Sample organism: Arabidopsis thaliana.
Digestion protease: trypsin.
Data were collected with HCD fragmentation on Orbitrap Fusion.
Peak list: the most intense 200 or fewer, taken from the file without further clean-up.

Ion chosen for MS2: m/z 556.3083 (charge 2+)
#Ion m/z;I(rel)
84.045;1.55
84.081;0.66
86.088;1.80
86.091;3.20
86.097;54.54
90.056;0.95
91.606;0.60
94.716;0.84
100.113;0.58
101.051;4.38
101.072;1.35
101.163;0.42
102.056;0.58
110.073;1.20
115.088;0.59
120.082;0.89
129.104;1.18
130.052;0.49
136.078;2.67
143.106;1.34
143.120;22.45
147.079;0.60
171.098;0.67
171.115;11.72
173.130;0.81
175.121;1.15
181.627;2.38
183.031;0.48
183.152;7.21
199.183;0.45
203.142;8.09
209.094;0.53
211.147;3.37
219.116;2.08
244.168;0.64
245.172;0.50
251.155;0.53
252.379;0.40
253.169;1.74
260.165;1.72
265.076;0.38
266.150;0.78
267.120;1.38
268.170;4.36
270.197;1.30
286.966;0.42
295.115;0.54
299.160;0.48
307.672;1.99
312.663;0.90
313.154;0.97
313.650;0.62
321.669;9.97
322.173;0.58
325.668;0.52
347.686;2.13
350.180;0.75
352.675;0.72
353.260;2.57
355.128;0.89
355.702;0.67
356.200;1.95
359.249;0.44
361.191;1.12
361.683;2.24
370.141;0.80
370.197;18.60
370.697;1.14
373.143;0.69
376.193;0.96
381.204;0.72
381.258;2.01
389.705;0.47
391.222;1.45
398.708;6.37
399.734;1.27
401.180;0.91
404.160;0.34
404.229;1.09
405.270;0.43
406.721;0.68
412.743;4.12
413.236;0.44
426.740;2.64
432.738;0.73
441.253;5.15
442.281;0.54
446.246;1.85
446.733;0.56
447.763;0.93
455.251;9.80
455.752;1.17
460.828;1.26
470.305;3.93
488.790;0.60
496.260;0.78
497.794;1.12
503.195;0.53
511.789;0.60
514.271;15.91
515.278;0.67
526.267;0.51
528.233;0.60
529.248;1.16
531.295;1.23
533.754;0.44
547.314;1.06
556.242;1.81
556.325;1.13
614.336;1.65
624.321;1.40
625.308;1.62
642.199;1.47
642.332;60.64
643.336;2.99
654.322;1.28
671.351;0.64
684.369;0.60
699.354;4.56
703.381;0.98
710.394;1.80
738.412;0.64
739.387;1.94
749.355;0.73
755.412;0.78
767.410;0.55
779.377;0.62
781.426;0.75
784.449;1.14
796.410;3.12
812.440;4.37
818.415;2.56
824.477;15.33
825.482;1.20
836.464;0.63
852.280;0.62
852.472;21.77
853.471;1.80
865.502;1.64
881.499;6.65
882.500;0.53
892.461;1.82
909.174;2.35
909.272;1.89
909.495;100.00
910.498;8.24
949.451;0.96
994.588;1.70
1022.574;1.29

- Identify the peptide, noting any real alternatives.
  - IREDQPLGIA [99%]

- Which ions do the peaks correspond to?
  909.495 b8, 642.332 b5, 86.097 imm(L/I), 143.120 internal LG-CO, 852.472 b7, 370.197 b6²⁺, 514.271 b4, 824.477 a7, 171.115 internal LG, 321.669 b5²⁺, 455.251 b8²⁺, 910.498 b8+i, 203.142 y2, 183.152 internal PL-CO, 881.499 a8, 268.170 internal PLG, 470.305 y5, 211.147 internal PL, 643.336 b5+i, 426.740 b7²⁺, 361.683 b6-NH3²⁺, 381.258 internal PLGI, 739.387 b6, 446.246 b8-H2O²⁺, 892.461 b8-NH3, 853.471 b7+i, 253.169 b2-NH3, 260.165 y3, 994.588 a9, 614.336 a5, 625.308 b5-NH3, 84.045 imm(E-H2O), 624.321 b5-H2O, 101.072 imm(Q), 270.197 b2, 1022.574 b9, 825.482 a7+i, 455.752 b8²⁺+i, 529.248 internal REDQ, 370.697 b6²⁺+i, 361.191 b6-H2O²⁺, 547.314 p-H2O²⁺, 313.154 b5-NH3²⁺, 90.056 y1, 312.663 b5-H2O²⁺, 496.260 b4-H2O, 373.143 internal EDQ, 515.278 b4+i, 511.789 b9²⁺, 102.056 imm(E), 322.173 b5²⁺+i, 446.733 b8-NH3²⁺, 882.500 a8+i

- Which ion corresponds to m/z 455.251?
  m/z 455.251 is labelled b8²⁺, which refers to the first 8 residues (IREDQPLG), charge 2+.

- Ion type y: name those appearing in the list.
  y1, y2, y3 and y5.